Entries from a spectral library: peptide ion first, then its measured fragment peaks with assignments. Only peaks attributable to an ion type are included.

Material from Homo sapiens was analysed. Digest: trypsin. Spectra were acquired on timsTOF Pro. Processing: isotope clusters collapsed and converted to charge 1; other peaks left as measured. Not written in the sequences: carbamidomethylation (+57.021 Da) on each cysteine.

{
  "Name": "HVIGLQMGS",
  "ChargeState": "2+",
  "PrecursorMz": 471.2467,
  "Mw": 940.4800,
  "peaks": [[209.142, 24, "a2"], [237.134, 26, "b2"], [276.096, 26, "y3-H2O"], [294.108, 32, "y3"], [299.169, 24, "internal-GLQ"], [324.693, 18, "b6++"], [332.204, 118, "b3-H2O"], [350.217, 121, "b3"], [383.261, 28, "internal-VIGL"], [404.158, 14, "y4-H2O"], [407.238, 592, "b4"], [412.255, 54, "internal-IGLQ"], [430.214, 17, "internal-GLQM"], [492.329, 283, "a5"], [520.324, 818, "b5"], [620.390, 106, "a6"], [630.369, 50, "b6-H2O"], [648.383, 999, "b6"], [762.395, 25, "b7-NH3"], [779.428, 135, "b7"], [819.424, 16, "b8-NH3"]]
}
Estimated confidence: very strong

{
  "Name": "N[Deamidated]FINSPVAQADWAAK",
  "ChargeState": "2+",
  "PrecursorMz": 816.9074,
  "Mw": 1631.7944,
  "peaks": [[235.106, 140, "a2"], [263.100, 121, "b2"], [358.180, 60, "b3-H2O"], [376.189, 116, "b3"], [475.264, 84, "y4"], [490.228, 93, "b4"], [559.254, 49, "b5-H2O"], [560.239, 71, "b5-NH3"], [577.261, 255, "b5"], [582.288, 57, "internal-PVAQAD"], [590.287, 104, "y5"], [674.317, 45, "b6"], [756.367, 47, "b7-NH3"], [772.357, 61, "y7-NH3"], [789.388, 323, "y7"], [827.409, 60, "b8-NH3"], [844.409, 89, "b8"], [860.427, 454, "y8"], [959.501, 107, "y9"], [972.482, 41, "b9"], [1038.524, 62, "y10-H2O"], [1056.551, 999, "y10"], [1140.525, 28, "b11-H2O"], [1143.586, 412, "y11"], [1239.613, 252, "y12-H2O"], [1257.623, 433, "y12"], [1370.710, 71, "y13"]]
}
Estimated confidence: strong